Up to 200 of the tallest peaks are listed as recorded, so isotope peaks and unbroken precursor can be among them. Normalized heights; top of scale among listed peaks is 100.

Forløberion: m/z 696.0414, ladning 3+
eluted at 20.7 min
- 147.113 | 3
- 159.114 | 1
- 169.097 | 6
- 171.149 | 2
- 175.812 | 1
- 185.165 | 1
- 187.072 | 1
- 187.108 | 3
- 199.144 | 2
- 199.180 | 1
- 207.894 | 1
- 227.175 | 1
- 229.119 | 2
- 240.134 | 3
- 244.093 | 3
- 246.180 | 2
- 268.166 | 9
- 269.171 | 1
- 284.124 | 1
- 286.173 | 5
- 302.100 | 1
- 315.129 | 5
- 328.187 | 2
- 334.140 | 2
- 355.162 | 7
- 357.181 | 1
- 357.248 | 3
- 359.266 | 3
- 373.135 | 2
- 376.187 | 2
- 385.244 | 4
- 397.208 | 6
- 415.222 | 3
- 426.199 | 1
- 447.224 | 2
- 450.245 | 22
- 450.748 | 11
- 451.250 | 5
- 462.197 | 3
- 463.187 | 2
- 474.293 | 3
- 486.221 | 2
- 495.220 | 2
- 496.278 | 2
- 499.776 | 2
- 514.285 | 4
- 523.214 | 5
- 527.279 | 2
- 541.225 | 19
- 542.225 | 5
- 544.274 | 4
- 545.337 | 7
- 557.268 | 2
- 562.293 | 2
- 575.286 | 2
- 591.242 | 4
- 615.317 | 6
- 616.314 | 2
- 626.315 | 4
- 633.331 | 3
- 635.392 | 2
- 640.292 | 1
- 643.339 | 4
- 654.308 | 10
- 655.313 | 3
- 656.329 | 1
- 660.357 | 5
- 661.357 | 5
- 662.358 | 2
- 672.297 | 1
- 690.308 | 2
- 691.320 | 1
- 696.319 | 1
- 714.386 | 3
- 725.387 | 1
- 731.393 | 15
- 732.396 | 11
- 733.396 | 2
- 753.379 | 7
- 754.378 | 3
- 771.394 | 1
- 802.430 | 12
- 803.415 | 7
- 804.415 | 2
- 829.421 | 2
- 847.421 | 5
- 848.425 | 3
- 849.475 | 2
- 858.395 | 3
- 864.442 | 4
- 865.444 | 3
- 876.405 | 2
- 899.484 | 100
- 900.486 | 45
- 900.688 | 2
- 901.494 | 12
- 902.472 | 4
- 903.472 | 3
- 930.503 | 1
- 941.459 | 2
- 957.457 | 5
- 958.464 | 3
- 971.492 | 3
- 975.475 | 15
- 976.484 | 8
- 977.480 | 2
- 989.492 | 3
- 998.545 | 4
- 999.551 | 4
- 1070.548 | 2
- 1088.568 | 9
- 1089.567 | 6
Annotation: 147.113 y1 +K; 246.180 y2 +V; 359.266 y3 +L; 474.293 y4 +D; 660.357 y6 +DA; 731.393 y7 +A; 802.430 y8 +A; 899.484 y9 +P; 450.245 y9^2+; 998.545 y10 +V; 499.776 y10^2+; 187.108 b2 +VS; 286.173 b3 +V; 385.244 b4 +V; 514.285 b5 +E; 661.357 b6 +F; 847.421 b8 +AD; 975.475 b9 +Q; 1088.568 b10 +L; 169.097 b2-18; 268.166 b3-18; 496.278 b5-18; 643.339 b6-18; 714.386 b7-18; 1070.548 b10-18; 159.114 a2; 357.248 a4; 171.149 int(VV-28); 187.072 int(AD); 199.144 int(VV); 229.119 int(VE); 240.134 int(PAA); 244.093 int(DQ); 302.100 int(DAD); 315.129 int(ADQ); 328.187 int(VVE); 334.140 int(FAD); 355.162 int(PAAD); 373.135 int(ADAD); 376.187 int(VEF); 415.222 int(SVVE); 426.199 int(PAADA); 447.224 int(VEFA); 462.197 int(FADQ); 541.225 int(PAADAD); 269.171 b3-18 iso1; 450.748 y9^2+ iso1; 451.250 y9^2+ iso2; 542.225 int(PAADAD) iso1; 662.358 b6 iso1; 732.396 y7 iso1; 733.396 y7 iso2; 848.425 b8 iso1; 900.486 y9 iso1; 901.494 y9 iso2; 976.484 b9 iso1; 977.480 b9 iso2; 999.551 y10 iso1; 1089.567 b10 iso1
Putative IDs:
#1 VSVVEFADQLVPAADADLVK	50%
#2 VSVVEFADQLVPAADADIVK	50%

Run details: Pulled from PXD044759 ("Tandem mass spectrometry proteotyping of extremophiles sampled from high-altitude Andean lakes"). Experimental condition: organism: unclassified Chromatiaceae bacterium; strain: isolate SS13; material: cells. Proteins were proteolysed with trypsin. Run on Q Exactive HF.